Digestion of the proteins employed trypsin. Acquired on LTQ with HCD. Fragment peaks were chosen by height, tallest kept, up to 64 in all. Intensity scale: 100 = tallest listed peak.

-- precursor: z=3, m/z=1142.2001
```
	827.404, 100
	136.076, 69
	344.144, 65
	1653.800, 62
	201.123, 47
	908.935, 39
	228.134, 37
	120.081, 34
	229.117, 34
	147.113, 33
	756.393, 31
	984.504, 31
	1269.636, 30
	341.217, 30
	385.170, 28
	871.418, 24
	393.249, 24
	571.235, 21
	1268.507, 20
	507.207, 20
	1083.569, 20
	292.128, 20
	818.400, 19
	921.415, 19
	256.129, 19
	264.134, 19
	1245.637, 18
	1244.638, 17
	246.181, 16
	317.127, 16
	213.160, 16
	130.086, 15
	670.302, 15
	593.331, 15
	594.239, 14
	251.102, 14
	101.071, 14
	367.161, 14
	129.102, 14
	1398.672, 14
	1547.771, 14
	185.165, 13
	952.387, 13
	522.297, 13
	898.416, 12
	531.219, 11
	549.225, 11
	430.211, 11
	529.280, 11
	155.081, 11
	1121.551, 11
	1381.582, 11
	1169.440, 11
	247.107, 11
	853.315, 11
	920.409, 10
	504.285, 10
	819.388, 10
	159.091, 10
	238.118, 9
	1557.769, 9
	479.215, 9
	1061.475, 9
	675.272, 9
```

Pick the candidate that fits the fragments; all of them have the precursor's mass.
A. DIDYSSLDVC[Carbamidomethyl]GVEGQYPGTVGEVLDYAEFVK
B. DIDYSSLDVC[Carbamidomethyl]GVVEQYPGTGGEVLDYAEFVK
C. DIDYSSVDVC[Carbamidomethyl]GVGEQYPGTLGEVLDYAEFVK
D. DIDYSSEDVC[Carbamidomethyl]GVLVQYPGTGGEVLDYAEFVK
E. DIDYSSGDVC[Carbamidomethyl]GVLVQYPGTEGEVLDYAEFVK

DIDYSSGDVC[Carbamidomethyl]GVLVQYPGTEGEVLDYAEFVK, listed as E.

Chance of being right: 99%
Marked peaks: 827.404 = y15++; 136.076 = immonium Y; 344.144 = b3+; 1653.800 = y15+; 201.123 = a2+; 908.935 = y16++; 228.134 = int. VQ; 120.081 = immonium F; 229.117 = b2+; 147.113 = y1+; 756.393 = y6+; 984.504 = y8+; 1269.636 = y11+; 341.217 = int. LVQ; 385.170 = int. PGTE; 871.418 = y7+; 393.249 = y3+; 571.235 = int. PGTEGE; 1268.507 = b12+; 507.207 = b4+; 1083.569 = y9+; 292.128 = int. QY; 818.400 = y15-H2O++; 256.129 = int. PGT; 264.134 = int. QY-CO; 246.181 = y2+; 317.127 = int. VC[Carbamidomethyl]G; 213.160 = int. VL; 130.086 = y1-NH3+; 593.331 = y5+; 594.239 = b5+; 251.102 = int. YS; 101.071 = immonium Q; 129.102 = y1-H2O+; 1398.672 = y12+; 185.165 = int. VL-CO; 952.387 = b9+; 430.211 = int. C[Carbamidomethyl]GVL; 155.081 = int. PG; 1381.582 = b13+; 1169.440 = b11+; 853.315 = b8+; 504.285 = y4-H2O+; 238.118 = int. PGT-H2O; 479.215 = a4+